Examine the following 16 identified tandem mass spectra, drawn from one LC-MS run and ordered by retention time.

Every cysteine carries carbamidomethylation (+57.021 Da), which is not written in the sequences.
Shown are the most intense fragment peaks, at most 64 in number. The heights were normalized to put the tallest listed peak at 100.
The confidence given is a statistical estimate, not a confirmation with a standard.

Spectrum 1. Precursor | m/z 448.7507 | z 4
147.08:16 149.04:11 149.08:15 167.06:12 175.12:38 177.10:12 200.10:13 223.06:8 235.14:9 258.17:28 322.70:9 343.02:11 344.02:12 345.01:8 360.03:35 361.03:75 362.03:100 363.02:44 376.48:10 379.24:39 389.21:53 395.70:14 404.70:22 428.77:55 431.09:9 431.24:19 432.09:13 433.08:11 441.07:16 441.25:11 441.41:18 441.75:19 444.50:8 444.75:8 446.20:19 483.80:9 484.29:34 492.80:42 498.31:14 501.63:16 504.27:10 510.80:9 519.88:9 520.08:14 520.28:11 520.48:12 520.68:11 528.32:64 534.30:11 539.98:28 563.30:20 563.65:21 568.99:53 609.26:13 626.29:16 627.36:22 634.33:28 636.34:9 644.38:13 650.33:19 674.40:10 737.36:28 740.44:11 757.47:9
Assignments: 175.12 (y1), 258.17 (y4^2+), 644.38 (y5), 322.70 (y5^2+), 757.47 (y6), 379.24 (y6^2+), 428.77 (y7^2+), 492.80 (y8^2+), 528.32 (y9^2+), 501.63 (y12^3+), 376.48 (y12^4+), 539.98 (y13^3+), 568.99 (y14^3+), 446.20 (b4), 609.26 (b5), 737.36 (b6), 404.70 (b7^2+), 498.31 (y4-NH3), 627.36 (y5-NH3), 740.44 (y6-NH3), 483.80 (y8-H2O^2+), 484.29 (y8-NH3^2+), 395.70 (b7-H2O^2+), 147.08 (a2), 444.50 (precursor-NH3^4+), 200.10 (internal-AQ), 444.75 (precursor-NH3^4+ M+1)
Potential peptides:
1. SSDRYKAQVIEALRR, 99%
Modified residues: none
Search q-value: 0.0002
Protein match: Large ribosomal subunit protein uL16 (RpL10, O61231)
Position in protein: 140-154

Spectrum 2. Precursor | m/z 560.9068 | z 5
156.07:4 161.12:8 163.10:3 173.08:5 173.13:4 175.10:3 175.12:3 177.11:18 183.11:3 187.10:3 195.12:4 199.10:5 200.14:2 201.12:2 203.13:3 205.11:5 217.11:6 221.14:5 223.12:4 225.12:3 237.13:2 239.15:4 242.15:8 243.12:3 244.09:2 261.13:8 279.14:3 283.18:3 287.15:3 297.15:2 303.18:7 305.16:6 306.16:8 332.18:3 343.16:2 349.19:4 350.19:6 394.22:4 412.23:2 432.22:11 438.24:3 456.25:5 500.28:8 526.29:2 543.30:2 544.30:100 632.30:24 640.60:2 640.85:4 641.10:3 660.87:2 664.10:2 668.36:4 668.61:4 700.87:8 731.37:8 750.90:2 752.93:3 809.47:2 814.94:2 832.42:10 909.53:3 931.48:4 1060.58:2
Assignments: 175.12 (y1), 303.18 (y3), 432.22 (y4), 632.30 (y6), 731.37 (y7), 832.42 (y8), 931.48 (y9), 700.87 (y13^2+), 242.15 (b2), 225.12 (b2-NH3), 343.16 (internal-QVD)
Potential peptides:
1. LQVDQAKYKNLVHGFKVTVAEEGAR, 90%
Modified residues: none
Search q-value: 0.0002
Protein match: Phosphate carrier protein, mitochondrial (Mpcp2, Q9XZE4)
Position in protein: 90-114

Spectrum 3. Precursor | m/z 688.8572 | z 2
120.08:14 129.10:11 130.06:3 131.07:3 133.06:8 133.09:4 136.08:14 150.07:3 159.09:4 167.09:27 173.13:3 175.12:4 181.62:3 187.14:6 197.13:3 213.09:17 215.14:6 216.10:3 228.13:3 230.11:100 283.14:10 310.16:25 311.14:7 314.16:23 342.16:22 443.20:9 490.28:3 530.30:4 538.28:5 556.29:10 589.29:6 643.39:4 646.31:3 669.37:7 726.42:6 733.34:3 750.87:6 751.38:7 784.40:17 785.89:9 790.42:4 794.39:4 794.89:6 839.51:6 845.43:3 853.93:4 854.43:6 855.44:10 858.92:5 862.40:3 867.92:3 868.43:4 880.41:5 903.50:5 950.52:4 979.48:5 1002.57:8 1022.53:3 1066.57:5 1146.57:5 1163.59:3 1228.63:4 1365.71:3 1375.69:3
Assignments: 175.12 (y1), 530.30 (y4), 643.39 (y5), 790.42 (y6), 903.50 (y7), 1066.57 (y8), 311.14 (b2), 726.42 (y6-CH4SO), 839.51 (y7-CH4SO), 1002.57 (y8-CH4SO), 283.14 (a2), 120.08 (immonium F), 136.08 (immonium Y)
Potential peptides:
1. FYYLM(+15.99)IQLNR, 90%
Modified residues: oxidation on M5
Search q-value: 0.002
Protein match: GH11341p (Rpn5, Q9V3Z4)
Position in protein: 226-235

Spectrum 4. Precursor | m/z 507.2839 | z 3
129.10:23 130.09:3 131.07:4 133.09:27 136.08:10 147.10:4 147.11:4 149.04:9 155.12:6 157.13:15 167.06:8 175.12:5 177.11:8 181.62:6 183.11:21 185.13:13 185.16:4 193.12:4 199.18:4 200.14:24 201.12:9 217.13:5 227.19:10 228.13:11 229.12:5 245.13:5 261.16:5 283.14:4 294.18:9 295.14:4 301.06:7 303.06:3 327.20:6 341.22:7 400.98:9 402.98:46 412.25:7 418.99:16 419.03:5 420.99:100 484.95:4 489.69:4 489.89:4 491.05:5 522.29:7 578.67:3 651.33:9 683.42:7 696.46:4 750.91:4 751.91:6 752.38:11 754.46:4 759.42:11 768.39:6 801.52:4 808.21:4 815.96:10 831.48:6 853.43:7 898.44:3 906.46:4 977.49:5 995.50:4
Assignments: 147.11 (y1), 294.18 (y2), 522.29 (y4), 651.33 (y5), 752.38 (y6), 853.43 (y7), 995.50 (y9), 228.13 (b2), 341.22 (b3), 412.25 (b4), 129.10 (y1-H2O), 130.09 (y1-NH3), 906.46 (y8-H2O), 977.49 (y9-H2O), 200.14 (a2)
Potential peptides:
1. NLLAIAATTEVEFK, 99%
Modified residues: none
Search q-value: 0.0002
Protein match: Large ribosomal subunit protein uL10 (RpLP0, P19889)
Position in protein: 247-260

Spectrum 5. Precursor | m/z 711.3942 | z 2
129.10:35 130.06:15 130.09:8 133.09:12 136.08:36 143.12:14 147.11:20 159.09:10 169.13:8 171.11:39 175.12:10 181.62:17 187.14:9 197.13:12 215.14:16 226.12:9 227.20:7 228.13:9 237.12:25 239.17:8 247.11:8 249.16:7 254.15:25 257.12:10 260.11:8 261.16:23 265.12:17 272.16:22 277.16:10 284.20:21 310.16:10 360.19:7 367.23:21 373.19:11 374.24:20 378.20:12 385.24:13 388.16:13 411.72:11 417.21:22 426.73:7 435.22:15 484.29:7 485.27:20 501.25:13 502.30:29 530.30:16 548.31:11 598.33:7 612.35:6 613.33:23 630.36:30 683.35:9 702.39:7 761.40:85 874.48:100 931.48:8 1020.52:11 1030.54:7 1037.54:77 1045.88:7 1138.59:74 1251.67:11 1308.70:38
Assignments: 147.11 (y1), 261.16 (y2), 374.24 (y3), 502.30 (y4), 630.36 (y5), 761.40 (y6), 874.48 (y7), 1037.54 (y8), 1138.59 (y9), 1251.67 (y10), 1308.70 (y11), 171.11 (b2), 284.20 (b3), 385.24 (b4), 548.31 (b5), 129.10 (y1-H2O), 130.09 (y1-NH3), 484.29 (y4-H2O), 485.27 (y4-NH3), 613.33 (y5-NH3), 1020.52 (y8-NH3), 367.23 (b4-H2O), 530.30 (b5-H2O), 1030.54 (b9-H2O), 143.12 (a2), 702.39 (precursor-H2O^2+), 187.14 (internal-LT-CO), 197.13 (internal-LT-H2O), 215.14 (internal-LT), 228.13 (internal-LN), 237.12 (internal-TY-CO), 247.11 (internal-TY-H2O), 249.16 (internal-YL-CO), 254.15 (internal-GLT-H2O), 257.12 (internal-QQ), 260.11 (internal-MQ), 265.12 (internal-TY), 272.16 (internal-GLT), 277.16 (internal-YL), 360.19 (internal-LTY-H2O), 373.19 (internal-LMQ), 378.20 (internal-LTY), 388.16 (internal-MQQ), 435.22 (internal-GLTY), 501.25 (internal-LMQQ), 136.08 (immonium Y)
Potential peptides:
1. IGLTYLMQQLNK, 99%
Modified residues: none
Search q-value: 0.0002
Protein match: Nuclear autoantigenic sperm protein homolog (Nasp, Q9I7K6)
Position in protein: 332-343

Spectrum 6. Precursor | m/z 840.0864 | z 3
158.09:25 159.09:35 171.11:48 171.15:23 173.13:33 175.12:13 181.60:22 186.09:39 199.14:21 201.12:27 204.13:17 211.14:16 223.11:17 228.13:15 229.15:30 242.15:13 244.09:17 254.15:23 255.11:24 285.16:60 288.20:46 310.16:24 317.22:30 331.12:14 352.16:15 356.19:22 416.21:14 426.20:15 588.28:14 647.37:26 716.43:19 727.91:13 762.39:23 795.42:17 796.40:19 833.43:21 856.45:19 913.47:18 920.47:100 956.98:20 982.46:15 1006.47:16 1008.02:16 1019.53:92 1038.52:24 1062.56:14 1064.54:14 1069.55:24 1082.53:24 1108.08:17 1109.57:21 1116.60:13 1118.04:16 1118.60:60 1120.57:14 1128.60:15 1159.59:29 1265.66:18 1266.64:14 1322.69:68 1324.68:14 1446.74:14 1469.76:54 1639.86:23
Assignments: 204.13 (y2), 317.22 (y3), 647.37 (y6), 762.39 (y7), 833.43 (y8), 920.47 (y9), 1019.53 (y10), 1118.60 (y11), 1265.66 (y12), 1322.69 (y13), 1469.76 (y14), 1639.86 (y16), 913.47 (y18^2+), 956.98 (y19^2+), 1038.52 (y20^2+), 171.11 (b2), 285.16 (b3), 356.19 (b4), 426.20 (b5-NH3), 588.28 (b6-H2O), 158.09 (internal-NA-CO), 171.15 (internal-VV-CO), 186.09 (internal-NA), 199.14 (internal-VV), 242.15 (internal-AGL), 244.09 (internal-DAG), 331.12 (internal-SDAG), 352.16 (internal-FGF)
Potential peptides:
1. AVNASYSDAGLFGFVVSADSKDIGK, 99%
Modified residues: none
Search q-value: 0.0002
Protein match: AT02348p (UQCR-C2, Q9VV75)
Position in protein: 314-338

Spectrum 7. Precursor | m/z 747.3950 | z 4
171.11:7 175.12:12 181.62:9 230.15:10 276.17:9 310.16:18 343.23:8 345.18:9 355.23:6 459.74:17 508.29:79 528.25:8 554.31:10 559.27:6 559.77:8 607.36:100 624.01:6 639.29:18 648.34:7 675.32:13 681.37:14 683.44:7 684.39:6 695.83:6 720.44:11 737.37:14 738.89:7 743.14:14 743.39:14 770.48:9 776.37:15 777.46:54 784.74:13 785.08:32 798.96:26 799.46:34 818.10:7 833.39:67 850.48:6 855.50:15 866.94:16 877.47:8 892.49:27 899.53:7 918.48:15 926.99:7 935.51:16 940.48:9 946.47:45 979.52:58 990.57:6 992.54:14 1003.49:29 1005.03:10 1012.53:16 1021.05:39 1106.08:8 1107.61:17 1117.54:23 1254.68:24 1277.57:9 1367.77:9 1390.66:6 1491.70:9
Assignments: 175.12 (y1), 508.29 (y4), 607.36 (y5), 720.44 (y6), 777.46 (y7), 892.49 (y8), 979.52 (y9), 1107.61 (y10), 554.31 (y10^2+), 1254.68 (y11), 1367.77 (y12), 684.39 (y12^2+), 798.96 (y14^2+), 855.50 (y15^2+), 935.51 (y16^2+), 624.01 (y16^3+), 992.54 (y17^2+), 1021.05 (y18^2+), 528.25 (b5), 675.32 (b6), 776.37 (b7), 833.39 (b8), 946.47 (b9), 1003.49 (b10), 1117.54 (b11), 559.27 (b11^2+), 1277.57 (b12), 639.29 (b12^2+), 1390.66 (b13), 695.83 (b13^2+), 1491.70 (b14), 866.94 (b16^2+), 940.48 (b17^2+), 737.37 (b20^3+), 1012.53 (y18-NH3^2+), 918.48 (a9), 743.14 (precursor-NH3^4+), 171.11 (internal-GL), 230.15 (internal-TK), 276.17 (internal-FK), 343.23 (internal-LTK), 559.77 (b11^2+ M+1), 743.39 (precursor-NH3^4+ M+1), 799.46 (y14^2+ M+1)
Potential peptides:
1. GGQREFTGLGNCLTKIFKSDGIVGLYR, 99%
Modified residues: only the fixed ones
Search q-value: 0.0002
Protein match: ADP,ATP carrier protein (sesB, Q26365)
Position in protein: 163-189

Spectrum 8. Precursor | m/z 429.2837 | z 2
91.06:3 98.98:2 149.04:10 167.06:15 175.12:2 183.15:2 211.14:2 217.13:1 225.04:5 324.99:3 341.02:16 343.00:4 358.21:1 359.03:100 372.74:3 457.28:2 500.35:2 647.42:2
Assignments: 175.12 (y1), 500.35 (y4), 647.42 (y5), 372.74 (y6^2+), 211.14 (b2), 358.21 (b3), 457.28 (b4), 183.15 (a2)
Potential peptides:
1. LPFVLIR, 90%
Modified residues: none
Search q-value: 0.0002
Protein match: BcDNA.GH08860 (Tps1, Q9Y119)
Position in protein: 27-33

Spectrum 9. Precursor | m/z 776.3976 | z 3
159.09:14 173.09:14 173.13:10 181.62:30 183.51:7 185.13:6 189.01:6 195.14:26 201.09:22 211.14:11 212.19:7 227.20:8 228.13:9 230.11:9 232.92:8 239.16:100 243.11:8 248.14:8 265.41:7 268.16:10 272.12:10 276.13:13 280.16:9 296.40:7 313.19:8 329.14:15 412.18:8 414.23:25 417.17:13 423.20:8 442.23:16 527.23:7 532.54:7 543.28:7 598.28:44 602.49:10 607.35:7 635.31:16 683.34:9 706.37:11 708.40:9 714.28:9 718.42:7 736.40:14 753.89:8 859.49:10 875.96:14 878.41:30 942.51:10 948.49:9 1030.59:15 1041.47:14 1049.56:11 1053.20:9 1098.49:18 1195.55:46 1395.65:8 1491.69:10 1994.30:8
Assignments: 635.31 (y6), 878.41 (y8), 1041.47 (y9), 1098.49 (y10), 1195.55 (y11), 598.28 (y11^2+), 1395.65 (y13), 736.40 (b6), 708.40 (a6), 268.16 (internal-LPG), 313.19 (internal-NVV), 159.09 (immonium W)
Potential peptides:
1. YIFNVVVPSLPGYGWSQGTSR, 90%
Modified residues: none
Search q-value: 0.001
Protein match: Epoxide hydrolase (Jheh1, C8AXY5)
Position in protein: 191-211

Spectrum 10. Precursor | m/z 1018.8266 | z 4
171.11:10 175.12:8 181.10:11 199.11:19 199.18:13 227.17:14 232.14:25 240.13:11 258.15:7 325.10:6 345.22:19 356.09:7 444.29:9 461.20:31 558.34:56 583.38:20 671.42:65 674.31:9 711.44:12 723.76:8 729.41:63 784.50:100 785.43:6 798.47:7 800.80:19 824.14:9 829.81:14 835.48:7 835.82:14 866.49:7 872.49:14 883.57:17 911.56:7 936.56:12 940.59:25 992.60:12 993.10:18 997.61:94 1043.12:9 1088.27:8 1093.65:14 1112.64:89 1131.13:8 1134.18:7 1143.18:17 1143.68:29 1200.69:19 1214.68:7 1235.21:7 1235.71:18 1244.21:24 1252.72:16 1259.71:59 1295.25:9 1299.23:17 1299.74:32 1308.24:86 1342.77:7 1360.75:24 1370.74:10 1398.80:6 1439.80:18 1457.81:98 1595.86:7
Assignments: 175.12 (y1), 232.14 (y2), 345.22 (y3), 444.29 (y4), 558.34 (y5), 671.42 (y6), 784.50 (y7), 883.57 (y8), 940.59 (y9), 997.61 (y10), 1112.64 (y11), 1259.71 (y12), 1360.75 (y13), 1457.81 (y14), 729.41 (y14^2+), 227.17 (b2), 583.38 (b5), 711.44 (b6), 798.47 (b7), 911.56 (b8), 992.60 (b17^2+), 1043.12 (b18^2+), 1093.65 (b19^2+), 1143.18 (b20^2+), 1200.69 (b21^2+), 800.80 (b21^3+), 1244.21 (b22^2+), 829.81 (b22^3+), 1308.24 (b23^2+), 872.49 (b23^3+), 1439.80 (y14-H2O), 1134.18 (b20-H2O^2+), 1235.21 (b22-H2O^2+), 1235.71 (b22-NH3^2+), 1299.23 (b23-H2O^2+), 1299.74 (b23-NH3^2+), 199.18 (a2), 171.11 (internal-LG), 181.10 (internal-PT-H2O), 199.11 (internal-PT), 240.13 (internal-EK-H2O), 258.15 (internal-EK), 461.20 (internal-PTFD), 993.10 (b17^2+ M+1), 1143.68 (b20^2+ M+1)
Potential peptides:
1. ILEKVQSLSFQKITRVITTVDSQPTFDGGVLINVLGR, 99%
Modified residues: none
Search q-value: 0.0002
Protein match: NTF2-related export protein (Ntf-2, Q9VRD6)
Position in protein: 55-91

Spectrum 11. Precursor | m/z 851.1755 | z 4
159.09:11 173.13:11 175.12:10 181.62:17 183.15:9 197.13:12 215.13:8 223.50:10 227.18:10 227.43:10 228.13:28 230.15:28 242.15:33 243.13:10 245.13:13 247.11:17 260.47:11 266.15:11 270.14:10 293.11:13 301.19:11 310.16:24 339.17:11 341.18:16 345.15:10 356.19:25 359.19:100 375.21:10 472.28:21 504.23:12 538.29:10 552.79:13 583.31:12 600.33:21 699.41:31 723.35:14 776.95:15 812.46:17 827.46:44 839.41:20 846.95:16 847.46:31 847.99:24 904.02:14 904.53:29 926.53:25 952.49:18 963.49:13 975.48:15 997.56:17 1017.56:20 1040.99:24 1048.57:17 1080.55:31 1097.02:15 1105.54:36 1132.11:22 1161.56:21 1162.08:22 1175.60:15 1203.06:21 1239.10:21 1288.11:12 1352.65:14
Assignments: 359.19 (y3), 472.28 (y4), 600.33 (y5), 699.41 (y6), 827.46 (y7), 926.53 (y8), 997.56 (y9), 975.48 (y16^2+), 1040.99 (y17^2+), 1161.56 (y19^2+), 230.15 (b2), 839.41 (b7), 952.49 (b8), 1080.55 (b9), 1203.06 (b19^2+), 1288.11 (b21^2+), 341.18 (y3-H2O), 583.31 (y5-NH3), 963.49 (b16-H2O^2+), 228.13 (internal-VQ), 242.15 (internal-IQ), 245.13 (internal-PF), 356.19 (internal-QVQ), 723.35 (internal-PFMSFI), 159.09 (immonium W)
Potential peptides:
1. TKPFMSFIQLQMFSRTWDCAVQVQIPDK, 90%
Modified residues: only the fixed ones
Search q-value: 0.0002

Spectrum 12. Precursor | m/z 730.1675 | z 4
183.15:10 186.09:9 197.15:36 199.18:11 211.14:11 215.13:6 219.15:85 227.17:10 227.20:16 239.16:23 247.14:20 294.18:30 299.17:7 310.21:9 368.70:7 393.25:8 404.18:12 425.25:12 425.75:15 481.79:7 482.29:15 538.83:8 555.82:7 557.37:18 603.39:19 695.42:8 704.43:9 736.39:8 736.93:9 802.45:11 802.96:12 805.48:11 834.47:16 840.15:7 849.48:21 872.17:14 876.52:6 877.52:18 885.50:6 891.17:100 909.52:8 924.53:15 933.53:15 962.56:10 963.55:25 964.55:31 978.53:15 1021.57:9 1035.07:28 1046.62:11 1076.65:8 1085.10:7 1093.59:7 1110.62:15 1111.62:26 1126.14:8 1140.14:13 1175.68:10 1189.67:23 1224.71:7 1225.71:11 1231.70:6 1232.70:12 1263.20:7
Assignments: 294.18 (y2), 393.25 (y3), 603.39 (y5), 736.93 (y13^2+), 802.45 (y14^2+), 909.52 (y16^2+), 872.17 (y23^3+), 891.17 (y24^3+), 247.14 (b2), 1263.20 (b23^2+), 219.15 (a2), 310.21 (internal-PLV), 802.96 (y14^2+ M+1)
Potential peptides:
1. FVGPFTRPVVTIMTLRNNSALPLVFK, 90%
Modified residues: none
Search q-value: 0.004
Protein match: LD30122p (Vap33, Q9W4N8)
Position in protein: 20-45

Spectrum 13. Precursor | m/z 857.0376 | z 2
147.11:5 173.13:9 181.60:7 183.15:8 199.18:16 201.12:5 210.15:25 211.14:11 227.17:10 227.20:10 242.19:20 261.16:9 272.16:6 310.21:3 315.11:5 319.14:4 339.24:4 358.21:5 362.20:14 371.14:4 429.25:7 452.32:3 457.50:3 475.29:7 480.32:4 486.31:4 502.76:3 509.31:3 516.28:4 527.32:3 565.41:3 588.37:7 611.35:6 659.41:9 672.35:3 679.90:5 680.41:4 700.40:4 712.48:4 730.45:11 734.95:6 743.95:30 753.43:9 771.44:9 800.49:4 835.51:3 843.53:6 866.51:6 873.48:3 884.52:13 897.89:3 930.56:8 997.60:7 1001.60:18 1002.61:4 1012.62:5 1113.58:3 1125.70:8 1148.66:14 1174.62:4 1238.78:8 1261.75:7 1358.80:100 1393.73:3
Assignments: 147.11 (y1), 261.16 (y2), 362.20 (y3), 475.29 (y4), 588.37 (y5), 659.41 (y6), 730.45 (y7), 843.53 (y8), 930.56 (y9), 1001.60 (y10), 1148.66 (y11), 1261.75 (y12), 1358.80 (y13), 679.90 (y13^2+), 743.95 (y14^2+), 800.49 (y15^2+), 227.17 (b2), 452.32 (b4), 565.41 (b5), 712.48 (b6), 1125.70 (b11), 1238.78 (b12), 734.95 (y14-H2O^2+), 199.18 (a2), 173.13 (internal-SI-CO), 183.15 (internal-PL-CO), 201.12 (internal-SI), 211.14 (internal-PL), 242.19 (internal-LK), 272.16 (internal-ASI), 339.24 (internal-LKP), 358.21 (internal-PLF), 429.25 (internal-PLFA), 486.31 (internal-KPLF), 516.28 (internal-PLFAS)
Potential peptides:
1. ILKPLFASIAALITNK, 99%
Modified residues: none
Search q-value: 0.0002
Protein match: Importin-9 (Ipo9, Q9VGP4)
Position in protein: 206-221

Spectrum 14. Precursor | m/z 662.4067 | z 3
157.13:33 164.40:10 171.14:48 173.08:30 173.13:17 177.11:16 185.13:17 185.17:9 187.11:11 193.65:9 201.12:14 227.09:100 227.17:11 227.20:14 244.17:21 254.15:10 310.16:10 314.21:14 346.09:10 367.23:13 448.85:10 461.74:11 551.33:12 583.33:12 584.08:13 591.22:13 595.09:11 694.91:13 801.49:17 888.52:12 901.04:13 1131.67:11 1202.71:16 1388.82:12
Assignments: 244.17 (y2), 1131.67 (y10), 1202.71 (y11), 1388.82 (y13), 694.91 (y13^2+), 901.04 (y17^2+), 185.13 (b2), 254.15 (b3-H2O), 367.23 (b4-H2O), 157.13 (a2), 314.21 (internal-LSI)
Potential peptides:
1. ALSILVSVAGEALIKYLPK, 90%
Modified residues: none
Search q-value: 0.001
Protein match: Lethal (3) 80Fj, isoform A (l(3)80Fj, Q7PLL6)
Position in protein: 2053-2071

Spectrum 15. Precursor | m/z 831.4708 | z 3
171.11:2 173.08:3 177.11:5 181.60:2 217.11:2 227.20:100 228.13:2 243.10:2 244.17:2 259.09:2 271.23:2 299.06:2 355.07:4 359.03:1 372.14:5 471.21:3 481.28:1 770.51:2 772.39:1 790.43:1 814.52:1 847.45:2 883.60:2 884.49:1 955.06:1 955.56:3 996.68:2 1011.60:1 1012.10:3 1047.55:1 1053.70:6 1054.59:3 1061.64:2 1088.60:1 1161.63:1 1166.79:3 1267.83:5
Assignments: 244.17 (y2), 884.49 (y8), 1054.59 (y10), 955.06 (y18^2+), 1011.60 (y19^2+), 243.10 (b2), 372.14 (b3), 471.21 (b4), 955.56 (y18^2+ M+1)
Potential peptides:
1. (+42.01)-AEEVIGTVKEVLKGIIENVNAPK, 90%
Modified residues: acetylation on the N-terminus
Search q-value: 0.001
Protein match: Signal peptide peptidase (spp, A7KX19)
Position in protein: 2-24

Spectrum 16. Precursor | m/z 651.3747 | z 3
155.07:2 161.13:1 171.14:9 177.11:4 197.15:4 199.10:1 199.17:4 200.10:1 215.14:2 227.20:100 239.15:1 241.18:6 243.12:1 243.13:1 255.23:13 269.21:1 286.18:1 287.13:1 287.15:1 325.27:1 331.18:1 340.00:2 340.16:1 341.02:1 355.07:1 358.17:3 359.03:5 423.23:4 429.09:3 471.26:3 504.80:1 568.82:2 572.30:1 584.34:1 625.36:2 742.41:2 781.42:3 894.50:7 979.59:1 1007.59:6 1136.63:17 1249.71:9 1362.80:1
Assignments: 781.42 (b7), 894.50 (b8), 1007.59 (b9), 1136.63 (b10), 568.82 (b10^2+), 1249.71 (b11), 625.36 (b11^2+), 1362.80 (b12), 215.14 (y2-H2O), 286.18 (y3-H2O), 572.30 (y7-H2O), 979.59 (a9), 200.10 (internal-GAA), 287.13 (internal-SGAA)
Potential peptides:
1. (-17.03)-QAVITRELIEIISGAAALT, 90%
Modified residues: cyclisation to pyroglutamate on the N-terminus
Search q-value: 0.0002
Protein match: ATP synthase subunit gamma, mitochondrial (ATPsyngamma, O01666)
Position in protein: 279-297

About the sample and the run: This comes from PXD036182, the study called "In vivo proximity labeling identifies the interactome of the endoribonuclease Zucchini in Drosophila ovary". The biological source of the sample is Drosophila melanogaster. Experimental condition: material: ovary; extract: streptavidin-enriched biotinylated peptides. For digestion, trypsin was used. The measurements used Orbitrap Eclipse as the mass spectrometer and HCD for fragmentation.